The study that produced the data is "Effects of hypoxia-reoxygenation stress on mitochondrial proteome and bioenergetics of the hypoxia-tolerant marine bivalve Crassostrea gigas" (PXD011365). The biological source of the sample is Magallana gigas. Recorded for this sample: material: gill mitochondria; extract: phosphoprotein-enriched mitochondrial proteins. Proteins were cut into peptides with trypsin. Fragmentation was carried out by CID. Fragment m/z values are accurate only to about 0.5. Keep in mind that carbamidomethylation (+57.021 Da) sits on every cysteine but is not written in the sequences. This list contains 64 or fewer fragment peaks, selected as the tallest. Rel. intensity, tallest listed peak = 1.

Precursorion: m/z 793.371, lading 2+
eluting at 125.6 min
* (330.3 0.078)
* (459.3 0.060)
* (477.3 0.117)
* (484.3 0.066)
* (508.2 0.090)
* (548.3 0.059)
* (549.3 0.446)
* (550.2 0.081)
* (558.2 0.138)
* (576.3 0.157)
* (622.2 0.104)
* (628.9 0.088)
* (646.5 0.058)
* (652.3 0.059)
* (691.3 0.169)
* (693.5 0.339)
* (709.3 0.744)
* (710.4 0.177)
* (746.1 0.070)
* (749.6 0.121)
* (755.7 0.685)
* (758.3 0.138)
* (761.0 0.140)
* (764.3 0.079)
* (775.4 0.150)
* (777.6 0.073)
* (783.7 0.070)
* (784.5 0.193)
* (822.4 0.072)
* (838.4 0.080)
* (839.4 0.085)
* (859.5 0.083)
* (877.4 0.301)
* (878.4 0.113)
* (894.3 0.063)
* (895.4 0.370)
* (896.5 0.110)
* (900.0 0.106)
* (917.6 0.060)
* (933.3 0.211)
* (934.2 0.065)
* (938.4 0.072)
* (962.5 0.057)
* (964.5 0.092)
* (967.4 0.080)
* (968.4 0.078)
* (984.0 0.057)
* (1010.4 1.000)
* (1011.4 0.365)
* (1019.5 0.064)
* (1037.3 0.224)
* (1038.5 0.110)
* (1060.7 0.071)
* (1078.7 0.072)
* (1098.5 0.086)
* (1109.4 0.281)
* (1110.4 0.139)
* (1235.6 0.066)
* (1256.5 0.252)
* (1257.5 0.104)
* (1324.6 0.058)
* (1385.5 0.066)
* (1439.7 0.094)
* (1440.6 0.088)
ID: SIEFVDWCPTGFK (very strong)
PTMs: only the fixed ones
Chemical formula: C74H104N16O21S
Calculated mass: 1584.7283 Da
Bond coverage: 9 of 12
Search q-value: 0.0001
Observed mass: 1584.727 Da
Residues the ladder does not order: S1-I2, P9-T10, G11-F12
Peaks accounted for: b3 330.3, b4 477.3, a5 548.3, y5 549.3, y5 iso1 550.2, b5-H2O 558.2, b5 576.3, y10^2 628.9, b6 691.3, y11^2 693.5, y6 709.3, y6 iso1 710.4, prec-H2O^2 784.5, b7 877.4, b7 iso1 878.4, y7 895.4, y7 iso1 896.5, y8 1010.4, y8 iso1 1011.4, b8-H2O 1019.5, b8 1037.3, y9 1109.4, y9 iso1 1110.4, b10 1235.6, y10 1256.5, y10 iso1 1257.5, y11 1385.5, b12 1439.7, b12 iso1 1440.6